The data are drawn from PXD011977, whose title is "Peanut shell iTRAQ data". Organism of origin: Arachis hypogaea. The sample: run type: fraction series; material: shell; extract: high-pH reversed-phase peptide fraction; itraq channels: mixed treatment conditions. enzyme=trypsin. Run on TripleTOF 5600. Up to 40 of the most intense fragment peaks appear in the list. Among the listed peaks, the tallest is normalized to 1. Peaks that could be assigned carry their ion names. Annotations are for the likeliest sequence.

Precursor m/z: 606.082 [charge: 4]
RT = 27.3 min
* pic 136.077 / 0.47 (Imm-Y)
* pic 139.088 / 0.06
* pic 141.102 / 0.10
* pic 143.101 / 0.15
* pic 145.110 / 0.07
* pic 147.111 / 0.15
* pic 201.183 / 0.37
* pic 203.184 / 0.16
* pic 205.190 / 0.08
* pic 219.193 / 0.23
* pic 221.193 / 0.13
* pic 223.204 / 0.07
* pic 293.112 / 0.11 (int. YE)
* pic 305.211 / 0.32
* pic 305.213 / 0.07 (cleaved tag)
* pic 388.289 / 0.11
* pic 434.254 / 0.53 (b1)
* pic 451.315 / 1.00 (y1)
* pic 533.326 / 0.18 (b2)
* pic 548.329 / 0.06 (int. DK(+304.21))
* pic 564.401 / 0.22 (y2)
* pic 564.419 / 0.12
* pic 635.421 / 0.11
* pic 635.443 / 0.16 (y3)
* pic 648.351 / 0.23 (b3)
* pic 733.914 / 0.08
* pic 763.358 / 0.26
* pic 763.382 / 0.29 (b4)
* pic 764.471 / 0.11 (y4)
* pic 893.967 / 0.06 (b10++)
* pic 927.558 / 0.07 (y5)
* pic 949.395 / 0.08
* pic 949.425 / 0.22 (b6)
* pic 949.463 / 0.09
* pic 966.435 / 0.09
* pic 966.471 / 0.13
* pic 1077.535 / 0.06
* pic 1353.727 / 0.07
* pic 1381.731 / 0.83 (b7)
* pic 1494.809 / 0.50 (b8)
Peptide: (+304.21)-EVDDADK(+304.21)LYEAIK(+304.21)
Certainty: 99%
Modifications: an iTRAQ 8-plex tag on the N-terminus, an iTRAQ 8-plex tag on K7 and an iTRAQ 8-plex tag on K13; Chemical formula: C87[13C]21H177N24[15N]3O34; Cleavages seen: 11 of 12; Protein's organism: Arachis hypogaea; Neutral mass: 2420.299 Da; Residues whose order the peaks leave open: A5-D6